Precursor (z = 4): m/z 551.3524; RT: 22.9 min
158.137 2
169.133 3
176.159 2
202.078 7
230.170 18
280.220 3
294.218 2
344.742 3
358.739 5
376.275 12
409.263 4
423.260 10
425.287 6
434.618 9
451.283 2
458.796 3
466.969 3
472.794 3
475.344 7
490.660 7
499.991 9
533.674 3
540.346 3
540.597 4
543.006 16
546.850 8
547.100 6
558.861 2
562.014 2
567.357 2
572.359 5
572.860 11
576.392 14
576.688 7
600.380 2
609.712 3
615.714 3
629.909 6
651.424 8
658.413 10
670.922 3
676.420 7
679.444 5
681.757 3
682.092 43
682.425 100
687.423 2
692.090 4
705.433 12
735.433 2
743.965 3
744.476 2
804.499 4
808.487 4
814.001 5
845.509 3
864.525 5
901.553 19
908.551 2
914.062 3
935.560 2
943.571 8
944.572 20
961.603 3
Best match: (+229.16)-K(+229.16)EEVK(+229.16)PVETVK(+229.16)
How sure: 99%
Lower-ranked matches: nothing close
Modifications: a TMT 6/10/11-plex tag on the N-terminus, a TMT 6/10/11-plex tag on K1, a TMT 6/10/11-plex tag on K5 and a TMT 6/10/11-plex tag on K11
Elemental formula: C89[13C]16H180N18[15N]4O27
Calculated monoisotopic mass: 2201.3806 Da
Precursor mass error: -0.1 ppm
Bond coverage: 10 of 10
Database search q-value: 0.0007
Protein: Translation initiation factor IF-2 (infB, A0A411DR33)
Order not fixed by the main ion series: none
Peak identities: intact tag = 230.170, b1(2+) = 294.218, b2(2+) = 358.739, y1 = 376.275, b3(2+) = 423.260, b5(3+) = 434.618, y6(2+) = 451.283, b6(3+) = 466.969, b4(2+) = 472.794, y2 = 475.344, b7(3+) = 499.991, b8(3+) = 543.006, precursor-H2O(4+) = 546.850, precursor-NH3(4+) = 547.100, y3 = 576.392, b9(3+) = 576.688, b10(3+) = 609.712, y7(2+) = 629.909, b5(2+) = 651.424, y8(2+) = 679.444, y4-H2O = 687.423, y4 = 705.433, y9(2+) = 743.965, y5 = 804.499, y10(2+) = 808.487, b8(2+) = 814.001, b3 = 845.509, b9(2+) = 864.525, y6 = 901.553, b10(2+) = 914.062, b4 = 944.572

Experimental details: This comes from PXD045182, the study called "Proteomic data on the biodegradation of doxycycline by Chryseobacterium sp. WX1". The sample under study is from Chryseobacterium sp. P567. Recorded for this sample: strain: WX1; material: cells; time: 24 h; medium: doxycycline degradation medium. Digestion of the proteins employed trypsin. Fragmentation was carried out by HCD, with Orbitrap Exploris 480 as the instrument.